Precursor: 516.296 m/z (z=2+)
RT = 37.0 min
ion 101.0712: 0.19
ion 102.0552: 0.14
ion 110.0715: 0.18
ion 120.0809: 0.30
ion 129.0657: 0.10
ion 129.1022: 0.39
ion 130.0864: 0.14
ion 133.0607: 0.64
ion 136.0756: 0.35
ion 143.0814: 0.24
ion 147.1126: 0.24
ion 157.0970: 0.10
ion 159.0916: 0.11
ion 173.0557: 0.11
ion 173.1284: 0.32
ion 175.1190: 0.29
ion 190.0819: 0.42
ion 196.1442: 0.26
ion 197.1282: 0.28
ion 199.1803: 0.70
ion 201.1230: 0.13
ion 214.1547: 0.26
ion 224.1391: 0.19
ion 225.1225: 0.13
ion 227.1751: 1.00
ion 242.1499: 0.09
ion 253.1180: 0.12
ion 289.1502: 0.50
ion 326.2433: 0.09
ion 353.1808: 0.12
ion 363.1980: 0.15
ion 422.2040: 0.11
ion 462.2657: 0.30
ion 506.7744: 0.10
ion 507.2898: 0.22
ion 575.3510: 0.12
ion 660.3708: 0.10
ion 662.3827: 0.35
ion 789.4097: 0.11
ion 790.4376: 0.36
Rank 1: QLQSIVTSR [near certain]
Mods: none | Formula: C43H78N14O15 | Share of listed intensity explained: 27% | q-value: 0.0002 | Observed mass: 1030.577 Da | Stretches of unproven order: Q1-L2, T7-S8
Assignments:
101.0712  a1
175.1190  y1
214.1547  a2
224.1391  b2-H2O
225.1225  b2-NH3
242.1499  b2
353.1808  b3-NH3
363.1980  y3
462.2657  y4
507.2898  precursor-H2O++
575.3510  y5
662.3827  y6
790.4376  y7

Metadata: This sample is of Drosophila melanogaster origin. The protease here was trypsin. Fragmentation was carried out by HCD, with Q Exactive as the instrument.